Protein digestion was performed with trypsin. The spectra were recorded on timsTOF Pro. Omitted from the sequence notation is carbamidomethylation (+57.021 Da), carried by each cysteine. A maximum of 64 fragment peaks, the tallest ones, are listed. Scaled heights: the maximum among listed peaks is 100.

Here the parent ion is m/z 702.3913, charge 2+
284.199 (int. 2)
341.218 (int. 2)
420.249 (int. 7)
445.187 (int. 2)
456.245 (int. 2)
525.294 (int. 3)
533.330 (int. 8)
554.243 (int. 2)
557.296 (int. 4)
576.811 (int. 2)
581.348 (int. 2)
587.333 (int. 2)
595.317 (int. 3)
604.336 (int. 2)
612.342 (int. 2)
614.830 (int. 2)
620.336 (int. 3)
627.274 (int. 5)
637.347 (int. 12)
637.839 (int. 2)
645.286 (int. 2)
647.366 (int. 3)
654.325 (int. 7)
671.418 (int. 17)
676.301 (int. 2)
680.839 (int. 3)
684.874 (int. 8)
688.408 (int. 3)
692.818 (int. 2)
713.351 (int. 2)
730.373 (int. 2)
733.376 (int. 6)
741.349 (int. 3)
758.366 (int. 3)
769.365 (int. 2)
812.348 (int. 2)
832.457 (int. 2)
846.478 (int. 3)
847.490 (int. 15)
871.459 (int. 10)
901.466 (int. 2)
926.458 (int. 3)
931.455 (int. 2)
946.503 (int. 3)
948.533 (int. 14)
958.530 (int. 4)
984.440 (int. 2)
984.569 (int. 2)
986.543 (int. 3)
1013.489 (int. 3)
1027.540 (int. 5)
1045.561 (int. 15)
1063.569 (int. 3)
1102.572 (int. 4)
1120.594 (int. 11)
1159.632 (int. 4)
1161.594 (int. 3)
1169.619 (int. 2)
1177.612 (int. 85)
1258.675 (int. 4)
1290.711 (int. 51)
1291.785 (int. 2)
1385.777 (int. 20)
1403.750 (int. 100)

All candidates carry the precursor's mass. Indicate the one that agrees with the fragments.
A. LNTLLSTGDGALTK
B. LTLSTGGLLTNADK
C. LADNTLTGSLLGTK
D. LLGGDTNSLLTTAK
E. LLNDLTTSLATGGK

The answer is D. Matched b and y fragment ions: 2 for A, 2 for B, 1 for C, 14 for D and 6 for E.

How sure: near certain, 99%
Matched peaks:
- 284.199: b3
- 341.218: b4
- 420.249: y4
- 456.245: b5
- 533.330: y5
- 557.296: b6
- 637.347: y13-NH3(2+)
- 654.325: b7-NH3
- 730.373: a8
- 741.349: b8-NH3
- 758.366: b8
- 847.490: y8
- 871.459: b9
- 948.533: y9
- 1045.561: y10-H2O
- 1063.569: y10
- 1102.572: y11-H2O
- 1120.594: y11
- 1169.619: b12-NH3
- 1177.612: y12
- 1290.711: y13